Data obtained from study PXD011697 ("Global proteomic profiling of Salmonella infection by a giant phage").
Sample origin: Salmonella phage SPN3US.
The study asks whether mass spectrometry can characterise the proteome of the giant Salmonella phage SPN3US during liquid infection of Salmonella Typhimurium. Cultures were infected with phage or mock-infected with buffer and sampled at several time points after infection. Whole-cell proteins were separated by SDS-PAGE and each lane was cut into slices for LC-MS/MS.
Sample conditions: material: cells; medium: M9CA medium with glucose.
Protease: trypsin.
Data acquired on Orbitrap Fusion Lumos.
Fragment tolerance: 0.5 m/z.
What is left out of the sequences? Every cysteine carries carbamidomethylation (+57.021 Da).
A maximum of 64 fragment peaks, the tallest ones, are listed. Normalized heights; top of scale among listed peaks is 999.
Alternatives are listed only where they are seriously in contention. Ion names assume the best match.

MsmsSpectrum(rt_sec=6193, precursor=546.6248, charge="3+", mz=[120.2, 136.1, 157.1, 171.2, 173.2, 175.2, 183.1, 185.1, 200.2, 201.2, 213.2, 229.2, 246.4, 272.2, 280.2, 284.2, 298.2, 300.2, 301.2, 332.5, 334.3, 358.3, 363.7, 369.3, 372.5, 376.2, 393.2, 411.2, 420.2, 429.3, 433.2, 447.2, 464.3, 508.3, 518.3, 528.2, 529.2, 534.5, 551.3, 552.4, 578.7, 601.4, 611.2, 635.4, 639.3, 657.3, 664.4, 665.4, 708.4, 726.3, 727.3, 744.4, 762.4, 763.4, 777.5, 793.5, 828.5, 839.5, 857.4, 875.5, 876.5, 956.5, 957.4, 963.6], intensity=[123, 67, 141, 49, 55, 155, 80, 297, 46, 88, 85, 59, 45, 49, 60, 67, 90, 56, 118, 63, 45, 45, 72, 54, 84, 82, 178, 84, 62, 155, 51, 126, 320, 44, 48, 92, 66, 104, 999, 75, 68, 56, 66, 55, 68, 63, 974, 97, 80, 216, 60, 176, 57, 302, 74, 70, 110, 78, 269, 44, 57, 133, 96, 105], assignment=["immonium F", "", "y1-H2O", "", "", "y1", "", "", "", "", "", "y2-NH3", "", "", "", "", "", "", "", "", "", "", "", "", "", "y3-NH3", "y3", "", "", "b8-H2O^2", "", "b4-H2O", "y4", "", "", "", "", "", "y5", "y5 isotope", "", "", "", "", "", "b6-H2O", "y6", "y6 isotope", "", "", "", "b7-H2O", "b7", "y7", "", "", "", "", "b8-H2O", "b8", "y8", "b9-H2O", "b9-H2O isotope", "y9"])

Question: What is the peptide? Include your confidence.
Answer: EM[+15.9949]TSPLSLVISAFAR [confident]

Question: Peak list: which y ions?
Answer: y1, y3, y4, y5, y6, y7, y8 and y9.

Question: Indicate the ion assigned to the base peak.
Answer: Identity of m/z 551.3: y5 - the last 5 residues (SAFAR), charge 1+.

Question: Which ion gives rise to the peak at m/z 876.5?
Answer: Identity of m/z 876.5: y8 - the last 8 residues (LVISAFAR), charge 1+.

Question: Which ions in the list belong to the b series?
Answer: b7 and b8.